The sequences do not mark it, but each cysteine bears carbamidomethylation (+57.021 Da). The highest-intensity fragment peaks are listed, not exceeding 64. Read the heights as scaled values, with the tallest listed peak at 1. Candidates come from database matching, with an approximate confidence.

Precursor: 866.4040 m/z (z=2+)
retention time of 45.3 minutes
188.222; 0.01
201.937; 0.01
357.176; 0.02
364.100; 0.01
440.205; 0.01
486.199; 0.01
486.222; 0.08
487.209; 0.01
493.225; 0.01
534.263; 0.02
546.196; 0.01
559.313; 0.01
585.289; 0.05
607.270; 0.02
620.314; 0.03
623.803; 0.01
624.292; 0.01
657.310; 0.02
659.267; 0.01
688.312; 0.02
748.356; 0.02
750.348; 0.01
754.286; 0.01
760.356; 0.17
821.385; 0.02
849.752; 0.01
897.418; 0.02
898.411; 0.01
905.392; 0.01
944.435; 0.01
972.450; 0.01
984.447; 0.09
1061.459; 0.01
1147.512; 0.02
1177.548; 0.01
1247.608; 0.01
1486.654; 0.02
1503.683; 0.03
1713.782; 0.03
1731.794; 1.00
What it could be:
1. DLQEVYSHPEGSAGSR - firm, 99%
Formula: C72H110N22O28; Monoisotopic mass: 1730.7860 Da; Matched intensity: 82%; Cleavages seen: 8 of 15; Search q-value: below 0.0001; Organism: Schizosaccharomyces pombe; Neutral mass: 1730.793 Da
Peak labels: 534.263 = y6, 760.356 = y8, 897.418 = y9, 984.447 = y10, 1147.512 = y11, 623.803 = y12²⁺, 688.312 = y13²⁺, 1503.683 = y14, 357.176 = b3, 486.222 = b4, 585.289 = b5, 748.356 = b6, 972.450 = b8, 440.205 = y9-H2O²⁺, 1486.654 = y14-NH3, 1731.794 = parent

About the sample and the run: Species sampled: Schizosaccharomyces pombe 927. The proteins had been digested by trypsin. The peptides were measured on timsTOF Pro.